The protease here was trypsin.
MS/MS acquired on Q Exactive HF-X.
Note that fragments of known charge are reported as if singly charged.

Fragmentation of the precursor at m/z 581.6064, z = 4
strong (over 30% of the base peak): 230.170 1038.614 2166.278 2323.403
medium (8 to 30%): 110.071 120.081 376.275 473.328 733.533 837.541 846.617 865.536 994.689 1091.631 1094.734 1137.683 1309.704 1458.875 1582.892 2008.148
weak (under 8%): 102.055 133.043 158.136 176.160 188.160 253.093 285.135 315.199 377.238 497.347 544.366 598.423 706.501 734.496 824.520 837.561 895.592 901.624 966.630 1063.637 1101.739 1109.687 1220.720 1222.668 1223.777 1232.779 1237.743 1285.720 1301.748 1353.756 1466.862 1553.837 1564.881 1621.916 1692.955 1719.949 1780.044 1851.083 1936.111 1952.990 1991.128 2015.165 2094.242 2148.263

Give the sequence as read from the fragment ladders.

The uncharged mass of the precursor at m/z 581.6064 (4+) is 2322.396 Da.

The y series goes from the C-terminus, and its starting value is water plus a proton (19.018):
y1 376.275: +357.257 = K(+229.16)
y2 473.328: +97.053 = P
y3 544.366: +71.038 = A
y4 901.624: +357.258 = K(+229.16)
y6 1101.739: +200.115 = a gap (could be L/I + S, or T + V, in either order)
y7 1232.779: +131.040 = M
y9 1458.875: +226.096 = a gap (could be E + P, in either order)
Remaining mass between the last y ion and MH+: 864.53 = a gap (residues unknown)

b series read N-terminus first; origin at a proton (1.007):
b1 377.238: +376.231 = F with the terminal +229.16
b2 734.496: +357.258 = K(+229.16)
b3 865.536: +131.040 = M
b5 1091.631: +226.095 = a gap (could be E + P, in either order)
b6 1222.668: +131.037 = M
b7 1309.704: +87.036 = S
b9 1780.044: +470.340 = a gap (could be K(+229.16) + L/I, in either order)
b10 1851.083: +71.039 = A
Mass difference, last b ion to MH+ minus H2O: 454.31 = a gap (could be K(+229.16) + P, in either order)

Between the cleavages of b 1309.704 and y 901.624, by the precursor mass: 113.08 = L/I

These steps get as far as [TMT6plex]-FK[TMT6plex]M{226.095}MSLK[TMT6plex]APK[TMT6plex], leaving the gaps open. Each L may be isoleucine.

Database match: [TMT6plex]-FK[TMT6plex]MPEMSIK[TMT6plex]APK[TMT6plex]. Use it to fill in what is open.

226.095 Da is PE, whose residues add up to 226.095.
Peptide mass: 2322.398 Da (calculated).

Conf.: 99%
Explained peaks:
- y1, 376.275
- y2, 473.328
- y3, 544.366
- y4, 901.624
- y6, 1101.739
- y7, 1232.779
- y9, 1458.875
- b1, 377.238
- b2, 734.496
- b3, 865.536
- b5, 1091.631
- b6, 1222.668
- b7, 1309.704
- b9, 1780.044
- b10, 1851.083
- a2, 706.501
- a3, 837.541
- a5, 1063.637
- precursor, 2323.403
- E immonium, 102.055
- F immonium, 120.081
- cleaved tag, 230.170